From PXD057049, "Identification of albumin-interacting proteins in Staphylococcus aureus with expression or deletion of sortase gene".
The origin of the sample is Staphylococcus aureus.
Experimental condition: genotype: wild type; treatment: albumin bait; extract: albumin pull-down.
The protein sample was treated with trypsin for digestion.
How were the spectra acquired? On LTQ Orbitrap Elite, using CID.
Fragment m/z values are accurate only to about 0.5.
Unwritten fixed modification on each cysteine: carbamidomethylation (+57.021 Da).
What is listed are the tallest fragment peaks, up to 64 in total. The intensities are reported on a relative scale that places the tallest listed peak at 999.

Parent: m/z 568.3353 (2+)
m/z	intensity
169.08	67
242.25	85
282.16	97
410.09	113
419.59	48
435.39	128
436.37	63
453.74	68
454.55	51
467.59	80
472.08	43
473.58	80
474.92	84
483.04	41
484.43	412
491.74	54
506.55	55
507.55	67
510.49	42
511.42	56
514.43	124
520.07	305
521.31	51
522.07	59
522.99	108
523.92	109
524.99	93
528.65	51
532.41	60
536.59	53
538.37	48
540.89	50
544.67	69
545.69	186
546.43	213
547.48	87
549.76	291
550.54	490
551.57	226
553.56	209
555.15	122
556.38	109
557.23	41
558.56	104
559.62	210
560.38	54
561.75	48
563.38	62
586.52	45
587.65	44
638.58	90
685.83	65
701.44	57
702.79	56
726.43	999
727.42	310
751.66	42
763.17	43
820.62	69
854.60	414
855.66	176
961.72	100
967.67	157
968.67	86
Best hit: PALKYQFLR (99%)
Mods: none | Bonds covered: 7 of 8 | Measured neutral mass: 1134.656 Da | Specificity: one end was not made by the enzyme | Order not shown by the fragments: F7-L8
Fragment annotation: y5 at 726.43, y6 at 854.60, y7^2+ at 484.43, y5 isotope at 727.42, y8^2+ at 520.07, y4-17 at 546.43, p-18^2+ at 559.62, y6 isotope at 855.66, y7 at 967.67, y3 at 435.39, b8 at 961.72, b3 or y4^2+ at 282.16, y4-17 isotope at 547.48, y7 isotope at 968.67, a7 at 820.62, b2 at 169.08, y4 at 563.38, b6 at 701.44